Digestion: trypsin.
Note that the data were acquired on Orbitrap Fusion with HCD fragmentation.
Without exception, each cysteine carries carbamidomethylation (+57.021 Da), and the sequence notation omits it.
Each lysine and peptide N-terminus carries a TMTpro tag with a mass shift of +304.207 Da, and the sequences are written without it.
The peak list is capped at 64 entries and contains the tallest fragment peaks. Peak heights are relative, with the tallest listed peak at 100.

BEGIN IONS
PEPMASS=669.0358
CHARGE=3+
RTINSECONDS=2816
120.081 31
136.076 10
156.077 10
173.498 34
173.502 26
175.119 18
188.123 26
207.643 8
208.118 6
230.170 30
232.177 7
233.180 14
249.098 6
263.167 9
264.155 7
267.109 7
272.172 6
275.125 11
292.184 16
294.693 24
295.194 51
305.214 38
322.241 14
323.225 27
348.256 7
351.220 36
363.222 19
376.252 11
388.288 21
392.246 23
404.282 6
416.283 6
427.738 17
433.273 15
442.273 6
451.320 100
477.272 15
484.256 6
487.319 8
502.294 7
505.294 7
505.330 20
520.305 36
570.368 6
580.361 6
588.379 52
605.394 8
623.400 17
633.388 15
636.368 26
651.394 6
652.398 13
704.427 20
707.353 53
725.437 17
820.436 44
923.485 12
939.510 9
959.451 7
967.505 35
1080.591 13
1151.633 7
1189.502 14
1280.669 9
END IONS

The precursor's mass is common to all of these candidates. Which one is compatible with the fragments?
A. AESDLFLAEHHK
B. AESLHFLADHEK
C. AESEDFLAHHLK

Option: A; peptide: AESDLFLAEHHK. Count the b and y ions that match: 13 for A, 4 for B and 3 for C.

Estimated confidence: 99%
Labelled peaks: 120.081 = imm(F) | 294.693 = y2++ | 305.214 = cleaved tag | 348.256 = a1 | 363.222 = y3++ | 376.252 = b1 | 451.320 = y1 | 505.294 = b2 | 570.368 = y2-H2O | 588.379 = y2 | 707.353 = b4 | 725.437 = y3 | 820.436 = b5 | 939.510 = a6 | 967.505 = b6 | 1080.591 = b7 | 1151.633 = b8 | 1280.669 = b9